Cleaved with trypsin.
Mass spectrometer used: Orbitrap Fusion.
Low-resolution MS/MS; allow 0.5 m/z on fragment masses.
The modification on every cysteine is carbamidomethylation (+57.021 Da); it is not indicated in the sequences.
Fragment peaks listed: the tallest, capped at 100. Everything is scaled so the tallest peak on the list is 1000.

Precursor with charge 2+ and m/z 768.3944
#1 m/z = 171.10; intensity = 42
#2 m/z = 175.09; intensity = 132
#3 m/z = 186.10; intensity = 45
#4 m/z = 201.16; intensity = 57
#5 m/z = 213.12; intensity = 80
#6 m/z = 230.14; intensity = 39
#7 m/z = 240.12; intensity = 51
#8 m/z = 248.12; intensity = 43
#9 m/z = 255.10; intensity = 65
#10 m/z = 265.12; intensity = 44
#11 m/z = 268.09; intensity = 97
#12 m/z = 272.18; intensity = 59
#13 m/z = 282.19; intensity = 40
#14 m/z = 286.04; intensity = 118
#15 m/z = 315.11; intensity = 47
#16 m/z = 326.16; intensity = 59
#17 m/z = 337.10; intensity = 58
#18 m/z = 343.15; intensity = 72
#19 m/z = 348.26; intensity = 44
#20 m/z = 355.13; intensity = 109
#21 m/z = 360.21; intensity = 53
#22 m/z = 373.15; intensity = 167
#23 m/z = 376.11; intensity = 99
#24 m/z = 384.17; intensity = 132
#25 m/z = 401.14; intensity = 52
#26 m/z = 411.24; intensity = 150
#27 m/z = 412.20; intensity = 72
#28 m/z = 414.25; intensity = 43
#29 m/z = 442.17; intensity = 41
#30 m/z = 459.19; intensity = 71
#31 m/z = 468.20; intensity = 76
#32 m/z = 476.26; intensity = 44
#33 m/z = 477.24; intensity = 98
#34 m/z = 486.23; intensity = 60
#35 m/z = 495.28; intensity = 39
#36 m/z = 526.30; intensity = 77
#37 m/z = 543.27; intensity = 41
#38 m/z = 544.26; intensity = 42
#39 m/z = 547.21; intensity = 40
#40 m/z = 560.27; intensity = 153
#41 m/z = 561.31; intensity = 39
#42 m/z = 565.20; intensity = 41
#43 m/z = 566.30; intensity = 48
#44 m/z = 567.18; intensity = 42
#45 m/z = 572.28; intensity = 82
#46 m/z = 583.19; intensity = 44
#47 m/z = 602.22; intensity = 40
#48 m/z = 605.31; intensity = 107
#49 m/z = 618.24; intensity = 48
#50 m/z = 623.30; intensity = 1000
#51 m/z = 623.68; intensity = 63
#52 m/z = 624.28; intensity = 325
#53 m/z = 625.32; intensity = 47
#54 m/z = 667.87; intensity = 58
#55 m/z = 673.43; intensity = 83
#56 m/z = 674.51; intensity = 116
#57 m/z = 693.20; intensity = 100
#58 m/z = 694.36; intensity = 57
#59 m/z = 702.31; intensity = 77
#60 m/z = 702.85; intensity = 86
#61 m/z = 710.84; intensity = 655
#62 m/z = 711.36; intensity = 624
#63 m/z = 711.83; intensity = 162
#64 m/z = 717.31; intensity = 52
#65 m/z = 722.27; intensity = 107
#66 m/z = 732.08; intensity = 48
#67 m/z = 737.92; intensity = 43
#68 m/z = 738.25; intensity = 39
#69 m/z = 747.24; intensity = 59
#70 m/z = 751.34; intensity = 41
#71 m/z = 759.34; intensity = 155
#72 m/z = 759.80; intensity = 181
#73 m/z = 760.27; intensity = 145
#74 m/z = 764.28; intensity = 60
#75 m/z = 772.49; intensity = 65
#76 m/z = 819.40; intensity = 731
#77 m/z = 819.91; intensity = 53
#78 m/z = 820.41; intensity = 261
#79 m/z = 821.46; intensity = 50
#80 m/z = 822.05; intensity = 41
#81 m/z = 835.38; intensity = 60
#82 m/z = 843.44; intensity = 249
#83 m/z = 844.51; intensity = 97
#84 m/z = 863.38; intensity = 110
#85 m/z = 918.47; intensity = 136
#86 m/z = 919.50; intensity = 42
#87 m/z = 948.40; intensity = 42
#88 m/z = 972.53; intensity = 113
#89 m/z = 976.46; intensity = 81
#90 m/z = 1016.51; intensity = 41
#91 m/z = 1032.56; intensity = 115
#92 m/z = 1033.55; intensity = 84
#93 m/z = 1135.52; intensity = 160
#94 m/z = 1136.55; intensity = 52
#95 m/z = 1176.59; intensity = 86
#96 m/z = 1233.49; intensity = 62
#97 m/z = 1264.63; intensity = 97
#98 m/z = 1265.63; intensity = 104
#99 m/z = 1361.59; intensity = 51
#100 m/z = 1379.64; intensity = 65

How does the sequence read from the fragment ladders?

Taking the precursor at m/z 768.3944 with its charge of 2+, we get a neutral mass of 1534.774 Da.

y ions in order from the C-terminus, measured from water plus a proton (19.018):
y1 175.09: +156.07 = R
y3 360.21: +185.12 = possibly A + N, or G + K/Q (order not shown)
y5 560.27: +200.06 = possibly A + E, or L/I + S, or T + V (order not shown)
y6 673.43: +113.16 = L/I
y7 772.49: +99.06 = V
y8 843.44: +70.95 = A
y9 972.53: +129.09 = E
y10 1135.52: +162.99 = Y
y11 1264.63: +129.11 = E
Subtracting the last y ion from MH+: 271.15 = possibly D + R (order not shown)

b series from the N-terminal end, starting value H+ (1.007):
b2 272.18: +271.17 = possibly D + R (order not shown)
b3 401.14: +128.96 = E
b5 693.20: +292.06 = possibly E + Y (order not shown)
b6 764.28: +71.08 = A
b7 863.38: +99.10 = V
b8 976.46: +113.08 = L/I
b10 1176.59: +200.13 = possibly A + E, or L/I + S, or T + V (order not shown)
b11 1233.49: +56.90 = G
b12 1361.59: +128.10 = K/Q
MH+ - H2O - last b ion: 156.18 = R

Reading, N- to C-terminus: <271.17>EYEAVL<200.13>G(K/Q)R (unresolved stretches are given as masses). Read L as L or I.

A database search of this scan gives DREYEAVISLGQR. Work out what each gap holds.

271.17 = DR (calculated 271.128)
200.13 = SL (calculated 200.116)
The whole peptide comes to 1534.774 Da, against 1534.774 measured.

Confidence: 99%
Labelled peaks:
mz,ion
175.09,y(1)
255.10,b(2)-17
272.18,b(2)
286.04,y(2)-17
343.15,y(3)-17
360.21,y(3)
373.15,a(3)
384.17,b(3)-17
401.14,b(3)
543.27,y(5)-17
547.21,b(4)-17
560.27,y(5)
561.31,y(5) 13C
673.43,y(6)
693.20,b(5)
694.36,b(5) 13C
710.84,y(12)(2+)
747.24,b(6)-17
759.34,precursor-18(2+)
764.28,b(6)
772.49,y(7)
835.38,a(7)
843.44,y(8)
844.51,y(8) 13C
863.38,b(7)
948.40,a(8)
972.53,y(9)
976.46,b(8)
1135.52,y(10)
1136.55,y(10) 13C
1176.59,b(10)
1233.49,b(11)
1264.63,y(11)
1361.59,b(12)